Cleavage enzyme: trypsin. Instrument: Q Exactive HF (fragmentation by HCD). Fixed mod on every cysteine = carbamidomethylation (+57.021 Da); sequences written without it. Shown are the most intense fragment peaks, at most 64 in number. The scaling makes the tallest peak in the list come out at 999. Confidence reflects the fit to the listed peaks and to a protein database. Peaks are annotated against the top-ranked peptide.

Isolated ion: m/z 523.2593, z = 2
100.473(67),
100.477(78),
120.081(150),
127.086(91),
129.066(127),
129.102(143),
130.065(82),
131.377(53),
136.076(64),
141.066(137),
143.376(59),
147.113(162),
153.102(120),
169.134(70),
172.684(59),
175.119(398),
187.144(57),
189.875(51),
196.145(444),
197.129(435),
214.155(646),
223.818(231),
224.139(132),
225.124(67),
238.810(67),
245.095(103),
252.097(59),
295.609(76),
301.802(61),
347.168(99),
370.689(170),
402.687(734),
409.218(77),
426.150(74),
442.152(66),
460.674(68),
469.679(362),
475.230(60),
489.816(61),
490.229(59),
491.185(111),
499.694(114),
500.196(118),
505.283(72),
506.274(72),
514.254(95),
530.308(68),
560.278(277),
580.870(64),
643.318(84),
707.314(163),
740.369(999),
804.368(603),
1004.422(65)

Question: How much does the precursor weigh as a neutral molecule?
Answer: Applying (m/z − 1.00728) × 2 yields 1044.504 Da.

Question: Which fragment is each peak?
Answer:
mz,ion
175.119,y1+
214.155,a2+
224.139,b2-H2O+
225.124,b2-NH3+
347.168,y3+
370.689,y7-CH4SO++
402.687,y7++
514.254,precursor-H2O++
560.278,y5+
643.318,y6-CH4SO+
707.314,y6+
740.369,y7-CH4SO+
804.368,y7+

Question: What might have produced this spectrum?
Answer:
1) QLPM[Oxidation]NVGDR (0.99)

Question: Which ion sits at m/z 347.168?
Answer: m/z 347.168 represents y3+, namely the last 3 residues (GDR), charge 1+.

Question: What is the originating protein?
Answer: Glycosyl hydrolase family protein (BGLC1, A0A1P8BG25, Arabidopsis thaliana), residues 675 to 683 (not unique: other genes encoding it, 4).

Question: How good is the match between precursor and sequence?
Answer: Compared with the calculated m/z (523.2584), the error amounts to +1.7 ppm.